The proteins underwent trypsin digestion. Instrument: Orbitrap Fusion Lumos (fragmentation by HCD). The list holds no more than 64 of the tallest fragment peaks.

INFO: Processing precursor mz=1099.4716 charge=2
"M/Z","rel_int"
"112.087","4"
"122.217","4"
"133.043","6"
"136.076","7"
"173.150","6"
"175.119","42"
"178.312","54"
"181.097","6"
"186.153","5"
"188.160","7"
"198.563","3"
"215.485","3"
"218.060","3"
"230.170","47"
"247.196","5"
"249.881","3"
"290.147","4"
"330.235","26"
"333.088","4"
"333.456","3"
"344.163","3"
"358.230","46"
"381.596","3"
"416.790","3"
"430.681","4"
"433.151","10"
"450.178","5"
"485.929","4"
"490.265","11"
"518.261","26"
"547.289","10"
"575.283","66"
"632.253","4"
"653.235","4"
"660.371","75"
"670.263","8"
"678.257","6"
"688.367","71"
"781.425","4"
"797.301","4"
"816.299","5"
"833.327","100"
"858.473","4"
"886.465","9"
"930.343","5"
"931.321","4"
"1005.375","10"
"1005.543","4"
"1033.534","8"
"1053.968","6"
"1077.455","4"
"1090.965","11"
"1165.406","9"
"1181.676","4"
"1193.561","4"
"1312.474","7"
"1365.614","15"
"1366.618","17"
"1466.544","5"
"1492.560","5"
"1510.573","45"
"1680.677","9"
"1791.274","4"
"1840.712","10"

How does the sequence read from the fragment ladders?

Given a precursor m/z of 1099.4716 and a charge of 2+, the neutral mass equals 2196.929 Da.

y series, read from the C-terminus, beginning at water plus a proton (19.018):
y1 175.119: +156.101 = R
y2 290.147: +115.028 = D
y3 450.178: +160.031 = C(+57.02)
y5 670.263: +220.085 = tentatively G + Y, order unknown
y6 833.327: +163.064 = Y
y8 1005.375: +172.048 = tentatively D + G, order unknown
y9 1165.406: +160.031 = C(+57.02)
y10 1312.474: +147.068 = F
y12 1510.573: +198.099 = tentatively P + T, order unknown
y14 1680.677: +170.104 = tentatively A + V, or G + L/I, order unknown
y15 1840.712: +160.035 = C(+57.02)
MH+ - last y ion: 357.22 = Q with the terminal +229.16

b ions, from the N-terminus, starting at a proton (1.007):
b1 358.230: +357.223 = Q with the terminal +229.16
b2 518.261: +160.031 = C(+57.02)
b3 575.283: +57.022 = G
b4 688.367: +113.084 = L/I
b6 886.465: +198.098 = tentatively P + T, order unknown
b7 1033.534: +147.069 = F
b8 1193.561: +160.027 = C(+57.02)
b10 1365.614: +172.053 = tentatively D + G, order unknown

Together the steps give (tmt)-QC(cam)GL<198.098>FC(cam)<172.053>Y<220.085>C(cam)DR, with each open stretch written as its mass. Read L as L or I.

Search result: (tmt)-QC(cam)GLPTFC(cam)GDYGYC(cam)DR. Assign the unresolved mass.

198.098 = PT (calculated 198.100)
172.053 = GD (calculated 172.048)
220.085 = GY (calculated 220.085)
The whole peptide comes to 2196.923 Da, against 2196.929 measured.

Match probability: 0.99
Assignments: 175.119 = y1, 290.147 = y2, 450.178 = y3, 670.263 = y5, 833.327 = y6, 1005.375 = y8, 1165.406 = y9, 1312.474 = y10, 1510.573 = y12, 1680.677 = y14, 1840.712 = y15, 358.230 = b1, 518.261 = b2, 575.283 = b3, 688.367 = b4, 886.465 = b6, 1033.534 = b7, 1193.561 = b8, 1365.614 = b10, 433.151 = y3-NH3, 653.235 = y5-NH3, 816.299 = y6-NH3, 930.343 = y7-H2O, 931.321 = y7-NH3, 1492.560 = y12-H2O, 330.235 = a1, 490.265 = a2, 547.289 = a3, 660.371 = a4, 858.473 = a6, 1005.543 = a7, 1090.965 = p-NH3^2+, 218.060 = internal C(cam)G, 333.088 = internal C(cam)GD, 678.257 = internal PTFC(cam)GD, 112.087 = immonium R-NH3, 133.043 = immonium C(cam), 136.076 = immonium Y, 230.170 = whole tag, 1366.618 = b10 M+1